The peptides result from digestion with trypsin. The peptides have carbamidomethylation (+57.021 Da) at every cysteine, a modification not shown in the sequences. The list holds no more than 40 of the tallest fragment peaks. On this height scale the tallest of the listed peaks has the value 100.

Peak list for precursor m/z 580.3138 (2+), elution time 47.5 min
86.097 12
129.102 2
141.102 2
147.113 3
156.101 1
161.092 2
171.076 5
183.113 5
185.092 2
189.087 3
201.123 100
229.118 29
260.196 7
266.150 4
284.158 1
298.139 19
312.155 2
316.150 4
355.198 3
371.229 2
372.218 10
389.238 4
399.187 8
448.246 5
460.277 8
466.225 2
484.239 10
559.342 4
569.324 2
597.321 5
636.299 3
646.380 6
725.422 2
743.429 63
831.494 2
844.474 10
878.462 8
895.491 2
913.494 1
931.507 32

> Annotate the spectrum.
a2 = 201.123, y7 = 743.429, y9 = 931.507, b2 = 229.118, b3-18 = 298.139, immonium L/I = 86.097, y8 = 844.474, int. PSVAE = 484.239, y7^2+ = 372.218, y4 = 460.277, b4-18 = 399.187, y2 = 260.196, y6 = 646.380, int. ST-18 = 171.076, int. PSVAEL = 597.321, y5 = 559.342, int. PSV-18 = 266.150, b3 = 316.150, y3 = 389.238, int. ST = 189.087, y1 = 147.113, int. PSVA = 355.198, y1-18 = 129.102, int. PS = 185.092, y3-18 = 371.229, y7-18 = 725.422, int. ST-28 = 161.092, int. PSV = 284.158, y9-18 = 913.494

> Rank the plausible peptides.
1. DLSTPSVAELK 0.99

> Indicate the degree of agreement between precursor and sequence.
The error is -0.1 ppm, given a calculated m/z of 580.3139.

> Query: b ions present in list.
b2 and b3.

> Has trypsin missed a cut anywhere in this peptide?
Missed sites: 0.

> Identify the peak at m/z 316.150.
The ion at m/z 316.150 is b3, corresponding to the first 3 residues (DLS), charge 1+.